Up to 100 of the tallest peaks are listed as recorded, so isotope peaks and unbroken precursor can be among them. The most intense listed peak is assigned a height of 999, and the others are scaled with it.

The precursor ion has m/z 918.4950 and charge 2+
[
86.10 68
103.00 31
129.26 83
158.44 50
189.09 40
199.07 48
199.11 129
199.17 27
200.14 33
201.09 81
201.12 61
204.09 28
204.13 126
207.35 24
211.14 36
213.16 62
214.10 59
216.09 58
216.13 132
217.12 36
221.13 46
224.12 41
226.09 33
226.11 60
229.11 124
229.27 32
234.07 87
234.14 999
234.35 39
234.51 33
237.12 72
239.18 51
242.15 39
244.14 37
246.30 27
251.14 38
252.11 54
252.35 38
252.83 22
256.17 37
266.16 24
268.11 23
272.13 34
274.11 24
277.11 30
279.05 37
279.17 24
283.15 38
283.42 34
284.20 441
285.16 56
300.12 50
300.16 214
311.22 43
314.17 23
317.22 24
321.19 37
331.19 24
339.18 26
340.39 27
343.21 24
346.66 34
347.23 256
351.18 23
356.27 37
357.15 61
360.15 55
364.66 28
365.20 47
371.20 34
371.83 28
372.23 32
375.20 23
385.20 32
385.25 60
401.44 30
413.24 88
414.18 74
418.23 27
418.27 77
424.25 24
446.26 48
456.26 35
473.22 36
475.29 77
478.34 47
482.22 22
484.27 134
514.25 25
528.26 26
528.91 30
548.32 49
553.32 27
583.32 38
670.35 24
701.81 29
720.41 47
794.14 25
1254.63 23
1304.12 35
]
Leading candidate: unknown

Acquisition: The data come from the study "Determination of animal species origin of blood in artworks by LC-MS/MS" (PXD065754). Conditions of this sample: extract: tryptic peptide digest. The protease used was trypsin. Note that the instrument was timsTOF HT.